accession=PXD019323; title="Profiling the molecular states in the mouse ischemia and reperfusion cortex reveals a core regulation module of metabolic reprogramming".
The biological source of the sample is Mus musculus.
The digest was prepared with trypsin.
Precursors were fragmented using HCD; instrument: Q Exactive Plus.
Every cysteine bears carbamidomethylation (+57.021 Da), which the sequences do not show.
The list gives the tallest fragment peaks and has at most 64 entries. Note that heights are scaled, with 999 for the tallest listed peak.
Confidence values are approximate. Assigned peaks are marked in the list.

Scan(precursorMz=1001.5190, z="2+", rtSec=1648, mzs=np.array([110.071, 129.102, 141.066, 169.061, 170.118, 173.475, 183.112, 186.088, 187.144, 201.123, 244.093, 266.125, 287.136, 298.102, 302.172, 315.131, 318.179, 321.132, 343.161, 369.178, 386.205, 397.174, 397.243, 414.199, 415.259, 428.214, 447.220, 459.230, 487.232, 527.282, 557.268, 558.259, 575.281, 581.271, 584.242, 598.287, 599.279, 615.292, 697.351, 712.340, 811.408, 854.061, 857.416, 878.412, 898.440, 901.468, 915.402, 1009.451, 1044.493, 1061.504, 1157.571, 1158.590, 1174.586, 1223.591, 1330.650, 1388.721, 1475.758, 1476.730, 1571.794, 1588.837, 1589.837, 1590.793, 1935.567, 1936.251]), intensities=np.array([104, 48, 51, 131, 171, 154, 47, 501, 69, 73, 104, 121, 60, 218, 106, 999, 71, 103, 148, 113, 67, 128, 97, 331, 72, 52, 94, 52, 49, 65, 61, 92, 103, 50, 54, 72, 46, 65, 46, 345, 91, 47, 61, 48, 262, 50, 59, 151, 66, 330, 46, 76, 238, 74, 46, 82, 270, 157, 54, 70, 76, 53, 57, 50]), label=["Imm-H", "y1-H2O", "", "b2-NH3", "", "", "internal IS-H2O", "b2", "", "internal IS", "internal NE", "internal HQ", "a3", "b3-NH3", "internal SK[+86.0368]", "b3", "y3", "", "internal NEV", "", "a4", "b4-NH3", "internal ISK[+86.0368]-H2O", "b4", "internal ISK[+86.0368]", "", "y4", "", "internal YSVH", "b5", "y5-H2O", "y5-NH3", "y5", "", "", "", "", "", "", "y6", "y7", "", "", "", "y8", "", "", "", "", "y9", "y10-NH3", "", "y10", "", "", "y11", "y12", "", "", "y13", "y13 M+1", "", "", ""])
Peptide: ANEVISK[+86.0368]LYSVHQEGNK
Certainty: 0.90
PTMs: hydroxyisobutyrylation on K7 | Error: +3.4 ppm | Share of listed intensity explained: 73% | Bond coverage: 13 of 16 | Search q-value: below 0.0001 | Neutral mass: 2001.023 Da | Order taken from the database: A1-N2, G15-K17